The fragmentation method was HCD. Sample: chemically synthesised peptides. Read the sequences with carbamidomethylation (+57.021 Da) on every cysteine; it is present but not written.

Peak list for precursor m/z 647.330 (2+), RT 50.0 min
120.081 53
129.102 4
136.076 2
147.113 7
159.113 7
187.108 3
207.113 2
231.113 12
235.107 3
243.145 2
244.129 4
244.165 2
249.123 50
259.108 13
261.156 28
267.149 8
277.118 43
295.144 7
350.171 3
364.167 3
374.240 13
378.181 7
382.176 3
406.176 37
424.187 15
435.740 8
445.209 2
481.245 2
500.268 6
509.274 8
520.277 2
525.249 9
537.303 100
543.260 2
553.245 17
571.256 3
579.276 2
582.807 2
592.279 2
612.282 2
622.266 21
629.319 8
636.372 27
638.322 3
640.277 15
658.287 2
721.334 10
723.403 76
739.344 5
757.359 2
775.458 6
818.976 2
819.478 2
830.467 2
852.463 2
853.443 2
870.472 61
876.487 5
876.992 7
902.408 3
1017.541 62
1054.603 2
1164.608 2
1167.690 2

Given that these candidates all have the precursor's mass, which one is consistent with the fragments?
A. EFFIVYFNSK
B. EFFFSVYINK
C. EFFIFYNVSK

B
In terms of matched b and y ions, the counts are 9 for A, 17 for B and 9 for C.

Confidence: very high
Peak identities: 120.081 [imm(F)], 129.102 [y1-18], 136.076 [imm(Y)], 147.113 [y1], 159.113 [internal SV-28], 187.108 [internal SV], 207.113 [internal FS-28], 235.107 [internal FS], 243.145 [y2-18], 244.129 [y2-17], 249.123 [a2], 259.108 [b2-18], 261.156 [y2], 267.149 [internal FF-28], 277.118 [b2], 295.144 [internal FF], 350.171 [internal SVY], 364.167 [internal FFS-18], 374.240 [y3], 382.176 [internal FFS], 406.176 [b3-18], 424.187 [b3], 435.740 [y7^2+], 481.245 [internal FFSV], 500.268 [y8-18^2+], 509.274 [y8^2+], 520.277 [y4-17], 537.303 [y4], 543.260 [a4], 553.245 [b4-18], 571.256 [b4], 582.807 [y9^2+], 636.372 [y5], 638.322 [prec-18^2+], 640.277 [b5-18], 658.287 [b5], 723.403 [y6], 739.344 [b6-18], 757.359 [b6], 852.463 [y7-18], 853.443 [y7-17], 870.472 [y7], 902.408 [b7-18], 1017.541 [y8], 1164.608 [y9]